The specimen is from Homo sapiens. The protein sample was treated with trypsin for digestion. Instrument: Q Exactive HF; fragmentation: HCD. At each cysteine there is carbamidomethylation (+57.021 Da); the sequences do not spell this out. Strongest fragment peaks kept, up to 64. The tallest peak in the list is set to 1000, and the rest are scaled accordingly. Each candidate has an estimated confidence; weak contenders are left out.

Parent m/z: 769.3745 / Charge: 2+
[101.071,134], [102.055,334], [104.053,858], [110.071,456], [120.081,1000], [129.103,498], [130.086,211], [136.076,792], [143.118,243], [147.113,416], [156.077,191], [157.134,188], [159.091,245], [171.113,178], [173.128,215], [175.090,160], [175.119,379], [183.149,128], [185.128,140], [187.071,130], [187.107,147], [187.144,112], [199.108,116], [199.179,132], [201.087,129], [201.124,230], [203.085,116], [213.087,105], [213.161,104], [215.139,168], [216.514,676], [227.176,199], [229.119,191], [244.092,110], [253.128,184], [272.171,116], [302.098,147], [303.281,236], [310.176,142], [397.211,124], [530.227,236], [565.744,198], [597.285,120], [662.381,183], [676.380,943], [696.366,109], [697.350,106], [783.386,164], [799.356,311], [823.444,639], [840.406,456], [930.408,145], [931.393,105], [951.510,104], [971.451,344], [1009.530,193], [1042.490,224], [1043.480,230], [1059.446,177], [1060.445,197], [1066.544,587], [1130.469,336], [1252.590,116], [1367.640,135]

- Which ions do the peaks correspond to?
  175.119 → y1
676.380 → y6
823.444 → y7
1009.530 → y8
1066.544 → y9
1252.590 → y11
1367.640 → y12
171.113 → b2
143.118 → a2
244.092 → internal ADG
302.098 → internal DGE
102.055 → Imm-E
120.081 → Imm-F
159.091 → Imm-W

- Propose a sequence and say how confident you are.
  VADGEGWFPASFVR
Confidence in the match: 99%
Other contenders: none close
Looks chimeric with: ASSHSTDLMEAMAMGSVEASYK, 3+, precursor 768.34. Ions: y1 147.113, y2 310.176, y3 397.211, y5 597.285, y7 783.386, b8 799.356, y8 840.406, y9 971.451, y10 1042.490, b10 1059.446